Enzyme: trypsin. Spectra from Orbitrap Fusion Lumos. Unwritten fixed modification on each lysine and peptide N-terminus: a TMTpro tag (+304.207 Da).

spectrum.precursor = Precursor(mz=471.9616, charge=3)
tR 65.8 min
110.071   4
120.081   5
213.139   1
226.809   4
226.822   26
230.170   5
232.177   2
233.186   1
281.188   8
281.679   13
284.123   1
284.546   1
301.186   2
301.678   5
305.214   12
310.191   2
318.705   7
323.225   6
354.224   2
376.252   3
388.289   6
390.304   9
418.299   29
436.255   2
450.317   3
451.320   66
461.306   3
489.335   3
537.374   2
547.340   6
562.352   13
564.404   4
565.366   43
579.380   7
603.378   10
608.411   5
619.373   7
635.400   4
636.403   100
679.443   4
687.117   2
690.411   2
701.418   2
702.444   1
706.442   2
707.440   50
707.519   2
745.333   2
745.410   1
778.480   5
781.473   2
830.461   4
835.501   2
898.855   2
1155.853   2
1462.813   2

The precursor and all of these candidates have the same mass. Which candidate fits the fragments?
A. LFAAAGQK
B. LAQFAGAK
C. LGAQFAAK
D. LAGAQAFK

Best fit: A
Count of matched b and y ions: 10 for A, 5 for B, 2 for C and 3 for D.

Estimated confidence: high
Assigned peaks: 451.320 -> y1; 579.380 -> y2; 318.705 -> y3²⁺; 354.224 -> y4²⁺; 418.299 -> b1; 565.366 -> b2; 636.403 -> b3; 707.440 -> b4; 778.480 -> b5; 835.501 -> b6; 562.352 -> y2-NH3; 281.679 -> y2-NH3²⁺; 619.373 -> y3-NH3; 310.191 -> y3-NH3²⁺; 690.411 -> y4-NH3; 390.304 -> a1; 537.374 -> a2; 608.411 -> a3; 679.443 -> a4; 120.081 -> immonium F; 305.214 -> tag ion